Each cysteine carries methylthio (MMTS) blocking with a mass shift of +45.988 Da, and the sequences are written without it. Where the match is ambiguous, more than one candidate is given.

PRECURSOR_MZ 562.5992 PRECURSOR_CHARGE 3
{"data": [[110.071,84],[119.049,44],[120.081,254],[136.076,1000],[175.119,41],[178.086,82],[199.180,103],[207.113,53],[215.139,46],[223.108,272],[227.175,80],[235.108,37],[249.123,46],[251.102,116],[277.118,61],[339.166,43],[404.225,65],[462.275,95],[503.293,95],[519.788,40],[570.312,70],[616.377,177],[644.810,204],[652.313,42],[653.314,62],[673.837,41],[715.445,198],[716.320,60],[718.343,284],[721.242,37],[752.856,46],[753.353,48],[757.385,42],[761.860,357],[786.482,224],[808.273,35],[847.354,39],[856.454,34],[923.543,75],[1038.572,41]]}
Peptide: YSFCTDHAVLVQTR - 0.99
Modified residues: only the fixed ones
Elemental formula: C73H112N20O22S2
Monoisotopic mass: 1684.7701 Da
Precursor error: +3.3 ppm
Backbone bonds with an ion: 12 of 13
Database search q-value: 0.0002
From protein: Fibronectin (Fn1, P04937)
Protein positions: 398-411
Precursor neutral mass: 1684.776 Da
Order not shown by the fragments: Q12-T13
Ions assigned:
* 175.12 = y1
* 404.23 = y3
* 503.29 = y4
* 616.38 = y5
* 715.45 = y6
* 786.48 = y7
* 923.54 = y8
* 462.28 = y8(2+)
* 1038.57 = y9
* 519.79 = y9(2+)
* 570.31 = y10(2+)
* 644.81 = y11(2+)
* 718.34 = y12(2+)
* 761.86 = y13(2+)
* 251.10 = b2
* 752.86 = y13-H2O(2+)
* 753.35 = y13-NH3(2+)
* 223.11 = a2
* 207.11 = int(SF-CO)
* 235.11 = int(SF)
* 110.07 = Imm-H
* 120.08 = Imm-F
* 136.08 = Imm-Y

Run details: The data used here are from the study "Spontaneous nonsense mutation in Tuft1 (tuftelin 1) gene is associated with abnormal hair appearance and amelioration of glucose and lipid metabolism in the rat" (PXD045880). The analysed material came from Rattus norvegicus. Experimental condition: strain: BXH6 recombinant inbred; material: liver; genotype: Tuft1 nonsense mutant. Cleaved with trypsin. The spectra come from Orbitrap Exploris 480, and fragmentation was by HCD.